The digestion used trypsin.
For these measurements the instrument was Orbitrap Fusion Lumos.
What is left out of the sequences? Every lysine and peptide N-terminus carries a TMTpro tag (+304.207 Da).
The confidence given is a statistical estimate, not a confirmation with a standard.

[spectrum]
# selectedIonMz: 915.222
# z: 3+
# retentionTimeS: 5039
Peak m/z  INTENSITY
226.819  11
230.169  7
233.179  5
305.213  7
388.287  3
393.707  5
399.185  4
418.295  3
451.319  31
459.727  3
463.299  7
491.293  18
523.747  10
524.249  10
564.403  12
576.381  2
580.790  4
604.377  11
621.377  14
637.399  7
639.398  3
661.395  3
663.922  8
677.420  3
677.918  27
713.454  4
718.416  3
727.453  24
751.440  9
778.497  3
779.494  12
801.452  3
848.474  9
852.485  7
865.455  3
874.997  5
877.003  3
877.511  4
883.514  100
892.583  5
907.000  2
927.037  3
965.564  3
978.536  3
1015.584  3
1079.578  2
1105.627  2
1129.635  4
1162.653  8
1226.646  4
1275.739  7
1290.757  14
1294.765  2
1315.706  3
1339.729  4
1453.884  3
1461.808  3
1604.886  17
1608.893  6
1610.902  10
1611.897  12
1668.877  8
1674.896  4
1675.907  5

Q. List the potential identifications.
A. LNKYNLVPSDVISQIK
Reliability: very high

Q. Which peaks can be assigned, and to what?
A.
* 451.319 = y(1) +K
* 564.403 = y(2) +I
* 779.494 = y(4) +SQ
* 892.583 = y(5) +I
* 1290.757 = y(9)
* 418.295 = b(1) +L
* 621.377 = b(5)++
* 677.918 = b(6)++ +L
* 727.453 = b(7)++ +V
* 877.003 = b(10)++ +PSD
* 399.185 = VPSD internal
* 305.213 = whole tag
* 877.511 = b(10)++ isotope
Another precursor seems to contribute: WLGGM[Oxidation]LTNWK, 2+, precursor 915.52. Ions: b(2) 604.377, y(2) 637.399, b(3) 661.395, b(4) 718.416, y(3) 751.440, y(4) 852.485, b(5) 865.455, b(6) 978.536, b(7) 1079.578, y(8) 1226.646, y(9) 1339.729